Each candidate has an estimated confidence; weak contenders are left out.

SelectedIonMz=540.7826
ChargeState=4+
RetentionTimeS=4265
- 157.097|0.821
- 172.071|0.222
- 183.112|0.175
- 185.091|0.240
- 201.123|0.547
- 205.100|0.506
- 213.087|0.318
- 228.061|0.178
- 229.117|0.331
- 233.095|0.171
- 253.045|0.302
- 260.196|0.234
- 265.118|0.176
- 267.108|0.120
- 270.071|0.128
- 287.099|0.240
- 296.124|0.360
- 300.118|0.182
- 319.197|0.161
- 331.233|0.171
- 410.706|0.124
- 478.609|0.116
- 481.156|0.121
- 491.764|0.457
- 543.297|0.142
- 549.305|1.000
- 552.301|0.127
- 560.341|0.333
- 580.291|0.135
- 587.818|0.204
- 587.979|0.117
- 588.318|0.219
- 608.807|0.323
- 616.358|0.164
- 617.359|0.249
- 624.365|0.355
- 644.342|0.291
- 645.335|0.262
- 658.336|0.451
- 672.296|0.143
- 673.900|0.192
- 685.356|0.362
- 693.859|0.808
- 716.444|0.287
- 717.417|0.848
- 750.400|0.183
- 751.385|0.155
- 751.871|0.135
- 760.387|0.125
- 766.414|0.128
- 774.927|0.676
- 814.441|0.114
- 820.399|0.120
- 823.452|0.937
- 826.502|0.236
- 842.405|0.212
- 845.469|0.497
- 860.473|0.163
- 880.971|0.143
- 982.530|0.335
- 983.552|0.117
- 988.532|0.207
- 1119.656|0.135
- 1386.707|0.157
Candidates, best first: {"NGDLDPDSVQHRPLEGVAIK": 0.99}
Modifications: none; Calculated mass: 2159.0971 Da; Precursor error: +1.9 ppm; Backbone bonds with an ion: 13 of 19; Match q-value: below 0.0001; Precursor neutral mass: 2159.101 Da; Residues whose order the peaks leave open: N1-G2, H11-R12, P13-L14, E15-V17, I19-K20
Assigned peaks:
172.071	b2
260.196	y2
270.071	b3-NH3
287.099	b3
300.118	int PDS
331.233	y3
478.609	y13³⁺
549.305	y15³⁺
560.341	y10²⁺
616.358	y6
624.365	y11²⁺
673.900	y12²⁺
717.417	y13²⁺
766.414	y14-NH3²⁺
774.927	y14²⁺
814.441	y15-H2O²⁺
823.452	y15²⁺
826.502	y8
880.971	y16²⁺
1119.656	y10

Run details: Taxon: Mytilus edulis. Sample conditions: material: digestive gland mitochondria; extract: phosphoprotein enrichment; treatment: normoxic control. Protease used: trypsin. The peptides were measured on Q Exactive.